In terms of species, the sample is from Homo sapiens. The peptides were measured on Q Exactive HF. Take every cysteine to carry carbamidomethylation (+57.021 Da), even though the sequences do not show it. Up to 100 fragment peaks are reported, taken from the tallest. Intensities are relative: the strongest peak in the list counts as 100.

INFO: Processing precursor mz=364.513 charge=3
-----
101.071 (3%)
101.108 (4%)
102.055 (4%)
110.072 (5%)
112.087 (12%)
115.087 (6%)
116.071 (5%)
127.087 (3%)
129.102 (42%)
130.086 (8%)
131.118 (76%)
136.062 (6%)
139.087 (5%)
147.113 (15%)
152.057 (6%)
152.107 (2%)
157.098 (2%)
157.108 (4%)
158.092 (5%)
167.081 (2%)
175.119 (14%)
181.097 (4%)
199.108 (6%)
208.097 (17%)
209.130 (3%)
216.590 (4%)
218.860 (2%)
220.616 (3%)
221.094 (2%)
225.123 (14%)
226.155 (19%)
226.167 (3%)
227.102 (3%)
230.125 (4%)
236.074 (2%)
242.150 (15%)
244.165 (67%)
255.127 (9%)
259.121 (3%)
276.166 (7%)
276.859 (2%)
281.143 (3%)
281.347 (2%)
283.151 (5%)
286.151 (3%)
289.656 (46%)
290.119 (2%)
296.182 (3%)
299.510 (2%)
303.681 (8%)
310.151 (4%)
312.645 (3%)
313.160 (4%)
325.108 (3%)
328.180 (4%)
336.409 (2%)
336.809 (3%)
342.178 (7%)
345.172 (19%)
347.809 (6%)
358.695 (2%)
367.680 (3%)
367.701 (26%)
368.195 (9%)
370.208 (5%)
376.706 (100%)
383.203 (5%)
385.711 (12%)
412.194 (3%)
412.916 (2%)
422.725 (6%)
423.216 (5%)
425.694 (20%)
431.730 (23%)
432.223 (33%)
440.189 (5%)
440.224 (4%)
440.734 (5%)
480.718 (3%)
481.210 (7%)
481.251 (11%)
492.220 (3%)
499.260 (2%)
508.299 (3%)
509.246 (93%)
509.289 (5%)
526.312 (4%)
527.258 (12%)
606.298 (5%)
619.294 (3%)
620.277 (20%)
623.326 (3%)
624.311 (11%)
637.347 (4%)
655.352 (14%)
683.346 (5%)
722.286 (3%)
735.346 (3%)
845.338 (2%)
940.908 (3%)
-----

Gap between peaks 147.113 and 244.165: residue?
A gap of 97.052 fits proline (P), residue mass 97.053.

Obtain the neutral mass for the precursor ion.
Subtract 1.00728 from the m/z and multiply the result by 3: 1090.517 Da.

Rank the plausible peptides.
LQPERGS[Phospho]PK
Conf.: confident

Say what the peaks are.
147.11 is y1; 244.17 is y2; 312.65 is y5^2; 425.69 is y7^2; 242.15 is b2; 129.10 is y1-H2O; 130.09 is y1-NH3; 226.16 is y2-H2O; 157.10 is y3-H3PO4^2; 370.21 is y4-H3PO4; 526.31 is y5-H3PO4; 655.35 is y6-H3PO4; 328.18 is y6-H3PO4^2; 376.71 is y7-H3PO4^2; 440.73 is y8-H3PO4^2; 480.72 is y8-H2O^2; 481.21 is y8-NH3^2; 225.12 is b2-NH3; 383.20 is PER internal; 440.22 is PERG internal; 101.07 is imm Q; 101.11 is imm K; 102.06 is imm E; 112.09 is imm R-NH3

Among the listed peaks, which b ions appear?
b2.

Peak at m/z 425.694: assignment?
The ion y7^2 gives the peak at m/z 425.694; it corresponds to the last 7 residues (PERGSPK), charge 2+.

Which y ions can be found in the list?
y1, y2, y5 and y7.